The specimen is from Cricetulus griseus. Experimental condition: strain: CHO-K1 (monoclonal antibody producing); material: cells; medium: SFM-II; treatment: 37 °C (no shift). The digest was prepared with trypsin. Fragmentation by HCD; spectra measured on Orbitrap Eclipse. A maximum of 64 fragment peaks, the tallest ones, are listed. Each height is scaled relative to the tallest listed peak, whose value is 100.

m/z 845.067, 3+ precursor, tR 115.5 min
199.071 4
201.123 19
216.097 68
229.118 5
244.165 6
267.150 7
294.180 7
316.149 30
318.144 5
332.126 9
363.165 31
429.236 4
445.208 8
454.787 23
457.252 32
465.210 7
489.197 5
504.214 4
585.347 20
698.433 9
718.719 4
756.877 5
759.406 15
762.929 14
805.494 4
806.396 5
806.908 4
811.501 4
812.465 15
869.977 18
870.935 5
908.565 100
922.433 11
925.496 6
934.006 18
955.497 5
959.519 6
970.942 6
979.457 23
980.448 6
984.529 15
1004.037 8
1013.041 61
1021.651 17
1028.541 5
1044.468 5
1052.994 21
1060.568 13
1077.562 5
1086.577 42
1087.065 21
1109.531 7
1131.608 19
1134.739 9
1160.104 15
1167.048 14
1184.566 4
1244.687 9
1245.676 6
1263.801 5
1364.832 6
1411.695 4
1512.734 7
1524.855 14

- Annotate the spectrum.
  294.180 y2 +FK; 955.497 y7; 1184.566 y9 +ND; 1411.695 y11 +NL; 1512.734 y12 +T; 756.877 y12(2+); 870.935 y14(2+) +EV; 922.433 y15(2+) +C; 979.457 y16(2+) +N; 1052.994 y17(2+) +F; 1109.531 y18(2+) +L; 1167.048 y19(2+) +D; 201.123 b2 +SL; 316.149 b3 +D; 429.236 b4 +L; 970.942 y16-NH3(2+); 1044.468 y17-NH3(2+)

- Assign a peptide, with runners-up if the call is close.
  SLDLFNCEVTNLNDYRENVFK (confidence 99%)

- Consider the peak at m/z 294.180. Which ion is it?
  The peak at m/z 294.180 is y2: the last 2 residues (FK), charge 1+.